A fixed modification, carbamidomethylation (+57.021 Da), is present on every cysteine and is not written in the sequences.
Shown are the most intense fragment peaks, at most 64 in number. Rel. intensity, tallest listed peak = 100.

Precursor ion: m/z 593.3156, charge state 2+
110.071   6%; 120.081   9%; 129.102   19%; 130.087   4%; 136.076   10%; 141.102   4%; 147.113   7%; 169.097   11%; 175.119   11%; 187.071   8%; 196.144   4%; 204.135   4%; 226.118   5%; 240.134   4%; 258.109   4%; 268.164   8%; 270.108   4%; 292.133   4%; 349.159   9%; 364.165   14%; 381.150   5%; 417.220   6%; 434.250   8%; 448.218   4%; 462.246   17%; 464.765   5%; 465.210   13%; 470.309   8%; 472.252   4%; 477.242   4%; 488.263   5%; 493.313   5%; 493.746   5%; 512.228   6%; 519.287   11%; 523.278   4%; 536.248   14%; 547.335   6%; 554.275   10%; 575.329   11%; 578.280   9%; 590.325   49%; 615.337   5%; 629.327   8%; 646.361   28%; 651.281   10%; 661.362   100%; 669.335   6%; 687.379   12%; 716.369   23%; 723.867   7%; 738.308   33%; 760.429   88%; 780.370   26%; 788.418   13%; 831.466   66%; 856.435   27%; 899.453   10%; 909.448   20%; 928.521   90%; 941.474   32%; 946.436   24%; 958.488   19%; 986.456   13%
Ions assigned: 175.119: y_1; 519.287: y_5; 590.325: y_6; 661.362: y_7; 760.429: y_8; 831.466: y_9; 928.521: y_10; 464.765: y_10++; 187.071: b_2; 258.109: b_3; 141.102: int AP-CO; 169.097: int AP; 240.134: int APA; 268.164: int PAV
Putative peptide: GEAPAVAASASVR (0.99)
Chemical formula: C49H84N16O18; Intensity explained: 45%; Backbone bonds with an ion: 8 of 12; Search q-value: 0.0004; Precursor neutral mass: 1184.617 Da

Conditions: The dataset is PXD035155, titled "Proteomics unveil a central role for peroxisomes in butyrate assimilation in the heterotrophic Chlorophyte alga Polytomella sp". The sample derives from Polytomella sp. SAG 198.80. Sample details: strain: SAG 198.80; material: cells; medium: HAP medium with acetate (1 gC/L); time: exponential growth phase. Protease used: trypsin. The spectra were recorded on Q Exactive HF.